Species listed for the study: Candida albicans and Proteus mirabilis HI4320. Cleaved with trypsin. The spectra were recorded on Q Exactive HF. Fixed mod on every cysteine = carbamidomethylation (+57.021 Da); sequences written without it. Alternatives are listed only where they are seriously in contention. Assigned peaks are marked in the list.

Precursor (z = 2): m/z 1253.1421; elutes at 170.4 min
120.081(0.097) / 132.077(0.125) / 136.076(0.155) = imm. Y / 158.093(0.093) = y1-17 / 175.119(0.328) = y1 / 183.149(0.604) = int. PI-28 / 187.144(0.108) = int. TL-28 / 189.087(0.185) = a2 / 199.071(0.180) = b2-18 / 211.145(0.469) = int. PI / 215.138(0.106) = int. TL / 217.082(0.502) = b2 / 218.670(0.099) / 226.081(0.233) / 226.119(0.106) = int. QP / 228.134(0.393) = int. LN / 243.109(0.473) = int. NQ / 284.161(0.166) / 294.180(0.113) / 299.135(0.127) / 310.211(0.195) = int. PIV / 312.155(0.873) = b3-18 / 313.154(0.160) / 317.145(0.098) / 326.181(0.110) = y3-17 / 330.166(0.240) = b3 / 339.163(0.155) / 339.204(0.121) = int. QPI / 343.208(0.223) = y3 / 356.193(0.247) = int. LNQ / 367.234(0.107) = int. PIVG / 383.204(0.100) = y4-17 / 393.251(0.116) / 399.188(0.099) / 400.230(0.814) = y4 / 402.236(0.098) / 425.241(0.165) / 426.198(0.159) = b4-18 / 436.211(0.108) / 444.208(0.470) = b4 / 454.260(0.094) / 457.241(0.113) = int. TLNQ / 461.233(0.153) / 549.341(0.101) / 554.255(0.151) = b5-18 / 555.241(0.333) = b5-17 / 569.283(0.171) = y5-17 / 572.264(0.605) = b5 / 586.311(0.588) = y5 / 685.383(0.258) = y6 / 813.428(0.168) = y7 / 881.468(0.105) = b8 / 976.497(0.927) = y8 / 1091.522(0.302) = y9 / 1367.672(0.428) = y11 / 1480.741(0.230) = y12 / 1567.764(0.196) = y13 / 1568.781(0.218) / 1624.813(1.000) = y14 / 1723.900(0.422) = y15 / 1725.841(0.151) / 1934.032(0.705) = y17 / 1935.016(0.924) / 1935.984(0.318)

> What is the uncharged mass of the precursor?
In daltons, 2504.270, from (m/z − 1.00728) × 2.

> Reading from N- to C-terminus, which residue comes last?
R, arginine.

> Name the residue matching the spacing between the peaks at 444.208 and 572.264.
The two peaks differ by 128.056; this matches glutamine (Q), residue mass 128.059.

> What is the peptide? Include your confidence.
- DTLNQPIVGSLLYDYQVWGPAR	very strong

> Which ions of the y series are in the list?
y1, y3, y4, y5, y6, y7, y8, y9, y11, y12, y13, y14, y15 and y17.

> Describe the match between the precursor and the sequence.
The m/z calculates to 1253.1423, so the error is -0.1 ppm.

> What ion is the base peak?
Assignment for m/z 1624.813: y14, i.e. the last 14 residues (GSLLYDYQVWGPAR), charge 1+.